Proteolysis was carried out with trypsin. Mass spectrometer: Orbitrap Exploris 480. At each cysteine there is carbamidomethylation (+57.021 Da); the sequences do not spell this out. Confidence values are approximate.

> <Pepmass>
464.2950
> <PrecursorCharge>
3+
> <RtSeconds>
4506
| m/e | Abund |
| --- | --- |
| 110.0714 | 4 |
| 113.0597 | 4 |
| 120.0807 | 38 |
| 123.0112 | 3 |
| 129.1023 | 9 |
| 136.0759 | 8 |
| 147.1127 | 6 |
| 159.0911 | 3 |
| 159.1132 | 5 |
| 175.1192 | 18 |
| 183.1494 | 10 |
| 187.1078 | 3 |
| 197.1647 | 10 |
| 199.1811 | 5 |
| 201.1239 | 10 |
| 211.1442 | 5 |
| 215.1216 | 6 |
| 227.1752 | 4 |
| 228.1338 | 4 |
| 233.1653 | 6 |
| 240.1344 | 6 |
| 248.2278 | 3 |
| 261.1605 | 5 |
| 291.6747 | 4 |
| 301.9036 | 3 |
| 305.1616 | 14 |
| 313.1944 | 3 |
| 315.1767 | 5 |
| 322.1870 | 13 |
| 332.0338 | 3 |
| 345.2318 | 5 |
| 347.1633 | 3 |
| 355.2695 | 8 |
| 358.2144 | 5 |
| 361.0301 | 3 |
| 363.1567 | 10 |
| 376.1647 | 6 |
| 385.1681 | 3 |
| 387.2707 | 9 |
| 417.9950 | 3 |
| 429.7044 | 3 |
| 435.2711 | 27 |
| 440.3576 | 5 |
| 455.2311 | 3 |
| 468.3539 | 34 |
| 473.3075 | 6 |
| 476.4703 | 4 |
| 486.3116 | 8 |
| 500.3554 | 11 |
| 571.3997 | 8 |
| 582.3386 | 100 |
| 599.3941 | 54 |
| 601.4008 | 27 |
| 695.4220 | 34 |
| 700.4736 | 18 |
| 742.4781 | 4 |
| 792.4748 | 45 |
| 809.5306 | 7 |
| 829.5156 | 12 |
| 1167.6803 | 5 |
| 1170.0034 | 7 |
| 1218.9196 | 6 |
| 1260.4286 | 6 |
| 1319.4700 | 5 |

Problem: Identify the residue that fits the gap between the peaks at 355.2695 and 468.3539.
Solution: Gap of 113.0844 observed, consistent with residue mass 113.0841 for leucine or isoleucine (L/I).

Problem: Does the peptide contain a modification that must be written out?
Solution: Negative.

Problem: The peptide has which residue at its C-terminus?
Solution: That is arginine (R).

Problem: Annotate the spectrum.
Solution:
mz,ion
175.1192,y1
322.1870,y2
435.2711,y3
582.3386,y4
291.6747,y4 2+
695.4220,y5
792.4748,y6
355.2695,b3
468.3539,b4
599.3941,b5
809.5306,b7
305.1616,y2-NH3
440.3576,a4
571.3997,a5
183.1494,PL-CO internal
199.1811,II-CO internal
211.1442,PL internal
227.1752,II internal
233.1653,LF-CO internal
261.1605,LF internal
358.2144,IIM internal
120.0807,immonium F

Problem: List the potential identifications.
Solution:
* KIIIMPLFLFR 99%

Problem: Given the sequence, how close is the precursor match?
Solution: Theoretical m/z = 464.2930, thus error = +4.4 ppm.